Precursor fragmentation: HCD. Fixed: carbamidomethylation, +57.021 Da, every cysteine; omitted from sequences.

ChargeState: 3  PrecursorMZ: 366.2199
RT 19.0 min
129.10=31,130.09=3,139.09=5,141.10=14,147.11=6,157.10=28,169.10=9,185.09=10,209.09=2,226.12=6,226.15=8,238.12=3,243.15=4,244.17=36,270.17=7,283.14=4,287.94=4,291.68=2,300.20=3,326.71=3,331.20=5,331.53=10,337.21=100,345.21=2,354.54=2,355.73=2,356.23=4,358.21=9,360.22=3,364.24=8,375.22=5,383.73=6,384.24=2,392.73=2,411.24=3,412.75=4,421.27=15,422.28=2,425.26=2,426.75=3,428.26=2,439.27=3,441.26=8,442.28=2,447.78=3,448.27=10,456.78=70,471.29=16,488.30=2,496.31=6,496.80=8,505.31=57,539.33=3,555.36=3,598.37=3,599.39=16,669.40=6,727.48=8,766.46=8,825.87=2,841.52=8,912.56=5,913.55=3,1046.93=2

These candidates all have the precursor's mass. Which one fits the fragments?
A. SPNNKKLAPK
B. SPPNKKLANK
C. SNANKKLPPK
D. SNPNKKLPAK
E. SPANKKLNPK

E; SPANKKLNPK. Matched b and y ions stand at 6 for A, 5 for B, 3 for C, 2 for D and 14 for E.

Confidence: 0.99
Ion assignments: 129.10 = y1-H2O, 130.09 = y1-NH3, 141.10 = internal PA-CO, 147.11 = y1, 157.10 = a2, 169.10 = internal PA, 185.09 = b2, 226.15 = y2-H2O, 238.12 = b3-H2O, 243.15 = internal NK, 244.17 = y2, 283.14 = internal PAN, 291.68 = y5-NH3 2+, 300.20 = y5 2+, 337.21 = y9 3+, 355.73 = y6-NH3 2+, 356.23 = internal KLN, 358.21 = y3, 360.22 = prec-H2O 3+, 364.24 = y6 2+, 411.24 = internal PANK, 412.75 = y7-NH3 2+, 421.27 = y7 2+, 442.28 = internal ANKK, 448.27 = y8-NH3 2+, 456.78 = y8 2+, 471.29 = y4, 496.80 = y9-NH3 2+, 505.31 = y9 2+, 539.33 = internal PANKK, 599.39 = y5, 727.48 = y6, 841.52 = y7, 912.56 = y8